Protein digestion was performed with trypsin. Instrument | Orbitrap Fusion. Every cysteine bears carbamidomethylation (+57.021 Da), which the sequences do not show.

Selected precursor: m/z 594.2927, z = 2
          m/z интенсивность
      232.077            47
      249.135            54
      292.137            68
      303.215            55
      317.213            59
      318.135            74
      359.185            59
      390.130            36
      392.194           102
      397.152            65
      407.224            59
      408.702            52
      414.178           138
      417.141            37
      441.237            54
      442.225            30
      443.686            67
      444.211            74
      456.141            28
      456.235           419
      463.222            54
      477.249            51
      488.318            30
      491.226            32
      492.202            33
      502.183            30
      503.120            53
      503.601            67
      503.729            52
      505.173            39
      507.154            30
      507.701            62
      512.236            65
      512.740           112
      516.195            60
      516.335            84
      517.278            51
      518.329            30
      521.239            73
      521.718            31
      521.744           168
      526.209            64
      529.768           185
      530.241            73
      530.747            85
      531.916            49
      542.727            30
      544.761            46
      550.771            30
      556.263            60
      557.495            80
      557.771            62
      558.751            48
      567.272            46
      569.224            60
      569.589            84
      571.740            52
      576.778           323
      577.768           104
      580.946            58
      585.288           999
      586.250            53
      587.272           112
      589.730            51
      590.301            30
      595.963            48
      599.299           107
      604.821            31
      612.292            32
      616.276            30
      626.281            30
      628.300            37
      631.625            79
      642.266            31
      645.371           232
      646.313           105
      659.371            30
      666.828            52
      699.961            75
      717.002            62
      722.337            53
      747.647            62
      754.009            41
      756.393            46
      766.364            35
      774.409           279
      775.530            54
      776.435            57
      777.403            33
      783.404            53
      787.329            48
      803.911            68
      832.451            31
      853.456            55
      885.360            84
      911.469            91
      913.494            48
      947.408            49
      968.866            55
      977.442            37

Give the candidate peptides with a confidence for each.
EFHEENVRK (confidence 0.99)

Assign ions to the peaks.
303.215 -> y2; 414.178 -> b3; 456.235 -> y7²⁺; 512.236 -> b8-H2O²⁺; 516.335 -> y4; 521.239 -> b8²⁺; 529.768 -> y8²⁺; 585.288 -> precursor-H2O²⁺; 645.371 -> y5; 756.393 -> y6-H2O; 774.409 -> y6; 885.360 -> b7; 911.469 -> y7

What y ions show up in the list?
y2, y4, y5, y6, y7 and y8.

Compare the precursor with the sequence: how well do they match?
The error is -1.9 ppm, given a calculated m/z of 594.2938.

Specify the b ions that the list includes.
b3, b7 and b8.